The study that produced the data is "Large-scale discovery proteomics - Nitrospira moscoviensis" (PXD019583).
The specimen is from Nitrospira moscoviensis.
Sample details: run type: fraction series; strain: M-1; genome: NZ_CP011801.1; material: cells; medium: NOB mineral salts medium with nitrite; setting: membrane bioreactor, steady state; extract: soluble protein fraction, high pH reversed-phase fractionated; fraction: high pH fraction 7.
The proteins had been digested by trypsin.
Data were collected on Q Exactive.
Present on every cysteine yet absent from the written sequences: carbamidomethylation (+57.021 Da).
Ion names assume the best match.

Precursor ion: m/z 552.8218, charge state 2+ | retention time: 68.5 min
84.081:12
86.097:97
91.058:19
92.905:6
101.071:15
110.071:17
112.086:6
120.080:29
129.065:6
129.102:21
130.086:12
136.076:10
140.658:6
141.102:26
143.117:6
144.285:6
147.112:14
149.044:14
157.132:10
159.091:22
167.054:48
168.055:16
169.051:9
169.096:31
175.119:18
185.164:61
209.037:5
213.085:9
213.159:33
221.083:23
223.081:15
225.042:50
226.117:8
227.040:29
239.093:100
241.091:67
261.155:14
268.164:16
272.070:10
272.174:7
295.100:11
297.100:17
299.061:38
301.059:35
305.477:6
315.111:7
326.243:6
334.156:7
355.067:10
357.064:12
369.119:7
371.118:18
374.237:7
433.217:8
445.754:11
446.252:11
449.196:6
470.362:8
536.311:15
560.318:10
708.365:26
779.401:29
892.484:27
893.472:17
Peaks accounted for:
mz,ion
175.119,y1 +R
708.365,y6
779.401,y7 +A
892.484,y8 +L
213.159,b2 +LV
326.243,b3 +L
185.164,a2
86.097,Imm-L/I
112.086,Imm-R-NH3
120.080,Imm-F
Peptide: LVLAGDTLFR 99%
Formula: C51H85N13O14 | Theoretical neutral mass: 1103.6339 Da | Error: -4.4 ppm | Explained intensity: 26% | Bond coverage: 4 of 9 | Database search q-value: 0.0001 | Species: Nitrospira moscoviensis | Measured neutral mass: 1103.629 Da